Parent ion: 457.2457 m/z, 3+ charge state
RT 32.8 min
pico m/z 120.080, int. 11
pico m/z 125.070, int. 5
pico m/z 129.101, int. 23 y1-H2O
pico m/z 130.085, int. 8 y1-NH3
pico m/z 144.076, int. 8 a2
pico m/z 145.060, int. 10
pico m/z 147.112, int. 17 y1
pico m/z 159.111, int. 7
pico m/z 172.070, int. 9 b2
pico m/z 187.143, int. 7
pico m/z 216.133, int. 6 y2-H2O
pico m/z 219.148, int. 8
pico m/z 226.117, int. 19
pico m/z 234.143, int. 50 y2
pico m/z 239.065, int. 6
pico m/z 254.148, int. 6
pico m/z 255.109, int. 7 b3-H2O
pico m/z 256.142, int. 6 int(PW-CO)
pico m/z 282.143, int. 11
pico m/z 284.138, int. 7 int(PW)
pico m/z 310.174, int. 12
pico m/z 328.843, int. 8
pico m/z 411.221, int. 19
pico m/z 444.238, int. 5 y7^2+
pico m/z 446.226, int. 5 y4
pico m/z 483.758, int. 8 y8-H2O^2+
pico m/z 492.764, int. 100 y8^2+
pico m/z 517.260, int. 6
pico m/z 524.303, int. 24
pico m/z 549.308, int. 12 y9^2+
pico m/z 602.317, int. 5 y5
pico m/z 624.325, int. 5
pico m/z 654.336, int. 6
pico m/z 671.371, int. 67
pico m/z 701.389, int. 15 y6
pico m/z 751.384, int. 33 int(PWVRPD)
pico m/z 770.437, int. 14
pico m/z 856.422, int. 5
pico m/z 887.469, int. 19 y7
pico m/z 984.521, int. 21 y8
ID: NGTLPWVRPDSK - confident, 99%
PTMs: none | Elemental formula: C61H96N18O18 | Precursor error: +0.2 ppm | Protein match: Probable S-adenosylmethionine synthase 1 (sams-1, O17680) | Protein positions: 157-168 | Protein's organism: Caenorhabditis elegans | Neutral mass: 1368.715 Da

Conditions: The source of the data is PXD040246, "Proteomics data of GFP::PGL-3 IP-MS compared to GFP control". The sample under study is from Caenorhabditis elegans. Recorded for this sample: material: embryos; treatment: heat stress (26 °C); extract: GFP-Trap immunoprecipitation. Protein digestion was performed with trypsin. The instrument was Orbitrap Exploris 480, and the fragmentation method was HCD.